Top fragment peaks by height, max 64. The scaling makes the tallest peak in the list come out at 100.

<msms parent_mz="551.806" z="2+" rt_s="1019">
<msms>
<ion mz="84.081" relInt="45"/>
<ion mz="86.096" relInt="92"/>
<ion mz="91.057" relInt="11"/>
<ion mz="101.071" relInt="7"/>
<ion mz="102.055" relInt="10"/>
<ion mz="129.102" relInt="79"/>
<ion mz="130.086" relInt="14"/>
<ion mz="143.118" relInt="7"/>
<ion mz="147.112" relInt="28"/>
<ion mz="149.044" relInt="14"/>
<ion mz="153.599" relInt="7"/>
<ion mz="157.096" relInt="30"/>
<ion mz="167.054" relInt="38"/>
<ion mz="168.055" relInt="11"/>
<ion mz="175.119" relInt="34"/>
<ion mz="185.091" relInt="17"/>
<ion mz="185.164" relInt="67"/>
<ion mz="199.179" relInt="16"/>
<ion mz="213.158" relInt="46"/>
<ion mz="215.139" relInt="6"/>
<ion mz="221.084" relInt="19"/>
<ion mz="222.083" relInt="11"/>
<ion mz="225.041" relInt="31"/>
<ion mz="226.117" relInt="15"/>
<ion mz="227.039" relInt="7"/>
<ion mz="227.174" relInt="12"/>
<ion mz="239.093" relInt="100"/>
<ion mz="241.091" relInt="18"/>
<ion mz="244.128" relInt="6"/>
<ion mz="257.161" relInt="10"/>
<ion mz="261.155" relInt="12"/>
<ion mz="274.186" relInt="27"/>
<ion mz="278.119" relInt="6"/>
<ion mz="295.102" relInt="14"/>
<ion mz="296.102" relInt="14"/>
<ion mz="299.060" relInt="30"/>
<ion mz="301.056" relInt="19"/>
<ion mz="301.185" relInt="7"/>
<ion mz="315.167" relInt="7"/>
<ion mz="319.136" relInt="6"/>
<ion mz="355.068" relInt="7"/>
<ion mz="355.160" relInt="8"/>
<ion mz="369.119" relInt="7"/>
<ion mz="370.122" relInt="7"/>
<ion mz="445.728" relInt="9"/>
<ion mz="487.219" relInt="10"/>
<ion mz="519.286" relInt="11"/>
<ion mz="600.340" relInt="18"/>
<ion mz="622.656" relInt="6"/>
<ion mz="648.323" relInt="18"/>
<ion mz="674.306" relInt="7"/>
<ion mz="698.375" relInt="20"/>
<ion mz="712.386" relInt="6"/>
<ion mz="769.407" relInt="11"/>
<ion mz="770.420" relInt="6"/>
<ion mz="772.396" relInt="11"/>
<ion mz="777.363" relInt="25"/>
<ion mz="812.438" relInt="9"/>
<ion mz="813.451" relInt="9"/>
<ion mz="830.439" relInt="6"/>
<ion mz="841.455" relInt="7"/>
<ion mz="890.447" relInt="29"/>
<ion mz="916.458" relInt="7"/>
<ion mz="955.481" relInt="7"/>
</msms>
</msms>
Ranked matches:
  VLLEETRDK 99%
Modified residues: none | Elemental formula: C47H83N13O17 | Theoretical neutral mass: 1101.6030 Da | Intensity explained: 40% | Taxon: Nitrospira moscoviensis
Peaks accounted for:
mz,ion
147.112,y1
519.286,y4
648.323,y5
777.363,y6
890.447,y7
445.728,y7++
213.158,b2
129.102,y1-H2O
130.086,y1-NH3
244.128,y2-H2O
185.164,a2
84.081,immonium K-NH3
86.096,immonium L/I
102.055,immonium E

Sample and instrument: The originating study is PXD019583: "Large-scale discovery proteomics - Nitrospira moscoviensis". The sample comes from Nitrospira moscoviensis. Recorded for this sample: run type: fraction series; strain: M-1; genome: NZ_CP011801.1; material: cells; medium: NOB mineral salts medium with nitrite; setting: membrane bioreactor, steady state; extract: soluble protein fraction, high pH reversed-phase fractionated; fraction: high pH fraction 2. Digested with trypsin. MS/MS acquired on Q Exactive.